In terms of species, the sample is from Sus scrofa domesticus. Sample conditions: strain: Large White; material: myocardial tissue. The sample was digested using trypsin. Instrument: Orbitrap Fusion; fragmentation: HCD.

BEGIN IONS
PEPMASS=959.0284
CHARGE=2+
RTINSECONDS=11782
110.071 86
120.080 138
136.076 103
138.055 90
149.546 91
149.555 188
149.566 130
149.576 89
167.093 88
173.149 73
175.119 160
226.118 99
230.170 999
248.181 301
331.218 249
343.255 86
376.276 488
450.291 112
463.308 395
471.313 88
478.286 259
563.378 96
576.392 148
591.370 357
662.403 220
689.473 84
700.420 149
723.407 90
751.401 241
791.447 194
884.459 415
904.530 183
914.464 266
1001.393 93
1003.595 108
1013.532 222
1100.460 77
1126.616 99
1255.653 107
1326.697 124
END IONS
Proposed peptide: (tmt)-TFLC(cam)YVIEAQSK(tmt)
Reliability: 99%
Other contenders: none found
Formula: C82[13C]8H143N17[15N]2O24S | Calculated mass: 1916.0483 Da | Error: -3.2 ppm | Explained intensity: 67% | Bonds covered: 11 of 11 | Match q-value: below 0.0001 | Observed mass: 1916.042 Da
Assignments:
120.080 imm. F
136.076 imm. Y
230.170 whole tag
331.218 b1
376.276 y1
450.291 a2
463.308 y2
478.286 b2
563.378 a3
591.370 b3
662.403 y4
723.407 a4
751.401 b4
791.447 y5
904.530 y6
914.464 b5
1003.595 y7
1013.532 b6
1126.616 b7
1255.653 b8
1326.697 b9